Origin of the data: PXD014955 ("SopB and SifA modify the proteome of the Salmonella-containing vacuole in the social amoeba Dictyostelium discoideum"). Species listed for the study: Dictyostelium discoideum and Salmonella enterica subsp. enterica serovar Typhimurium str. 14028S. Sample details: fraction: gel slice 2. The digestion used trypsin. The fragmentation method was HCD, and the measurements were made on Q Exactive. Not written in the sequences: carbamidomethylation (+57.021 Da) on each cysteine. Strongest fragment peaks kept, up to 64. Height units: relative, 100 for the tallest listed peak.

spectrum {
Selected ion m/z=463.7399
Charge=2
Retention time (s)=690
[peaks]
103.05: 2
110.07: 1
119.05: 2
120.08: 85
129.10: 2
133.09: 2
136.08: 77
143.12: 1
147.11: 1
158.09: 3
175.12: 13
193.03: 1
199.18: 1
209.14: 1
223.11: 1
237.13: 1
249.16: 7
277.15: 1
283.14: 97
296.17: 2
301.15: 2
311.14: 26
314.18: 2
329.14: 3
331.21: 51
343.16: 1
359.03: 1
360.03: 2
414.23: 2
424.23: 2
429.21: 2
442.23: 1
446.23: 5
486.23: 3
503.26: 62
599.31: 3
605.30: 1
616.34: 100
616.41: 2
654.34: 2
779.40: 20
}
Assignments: y1 at 175.12 | y3 at 331.21 | y4 at 446.23 | y5 at 503.26 | y6 at 616.34 | y7 at 779.40 | b2 at 311.14 | y1-NH3 at 158.09 | y3-NH3 at 314.18 | y4-NH3 at 429.21 | y5-NH3 at 486.23 | y6-NH3 at 599.31 | a2 at 283.14 | int. YI-CO at 249.16 | int. YI at 277.15 | int. GDGV at 329.14 | int. IGDG at 343.16 | F immonium at 120.08 | Y immonium at 136.08
Possible peptides:
1. FYIGDGVR | 0.99
Modified residues: none; Theoretical neutral mass: 925.4658 Da; Precursor mass error: -0.6 ppm; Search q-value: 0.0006; Species: Dictyostelium discoideum; Observed mass: 925.465 Da